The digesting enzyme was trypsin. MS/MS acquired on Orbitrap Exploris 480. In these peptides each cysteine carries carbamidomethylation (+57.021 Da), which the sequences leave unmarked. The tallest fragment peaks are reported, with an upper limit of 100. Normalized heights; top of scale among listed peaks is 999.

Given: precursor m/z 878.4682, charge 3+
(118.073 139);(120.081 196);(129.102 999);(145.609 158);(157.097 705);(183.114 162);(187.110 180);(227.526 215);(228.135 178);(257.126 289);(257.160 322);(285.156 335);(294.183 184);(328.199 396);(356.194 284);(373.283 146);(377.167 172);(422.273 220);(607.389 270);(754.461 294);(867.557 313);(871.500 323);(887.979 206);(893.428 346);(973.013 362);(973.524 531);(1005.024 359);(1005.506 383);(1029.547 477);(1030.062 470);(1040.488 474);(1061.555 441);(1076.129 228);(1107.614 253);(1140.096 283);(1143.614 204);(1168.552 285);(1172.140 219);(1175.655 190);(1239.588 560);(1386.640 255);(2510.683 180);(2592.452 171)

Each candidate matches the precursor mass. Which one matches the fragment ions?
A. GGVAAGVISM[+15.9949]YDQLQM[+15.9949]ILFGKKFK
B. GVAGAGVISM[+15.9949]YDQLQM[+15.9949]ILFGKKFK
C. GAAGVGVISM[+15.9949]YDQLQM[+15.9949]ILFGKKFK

Candidate B, GVAGAGVISM[+15.9949]YDQLQM[+15.9949]ILFGKKFK. The number of matched b and y ions is 10 for A, 12 for B and 10 for C.

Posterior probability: 99%
What each peak is: 120.081 is imm(F), 129.102 is a2, 157.097 is b2, 228.135 is b3, 257.126 is int. AGAG, 257.160 is a4, 285.156 is b4, 294.183 is y2, 328.199 is a5, 356.194 is b5, 422.273 is y3, 607.389 is y5, 754.461 is y6, 867.557 is y7, 887.979 is y14²⁺, 973.013 is y16-CH4SO²⁺, 1005.024 is y16²⁺, 1061.555 is y17²⁺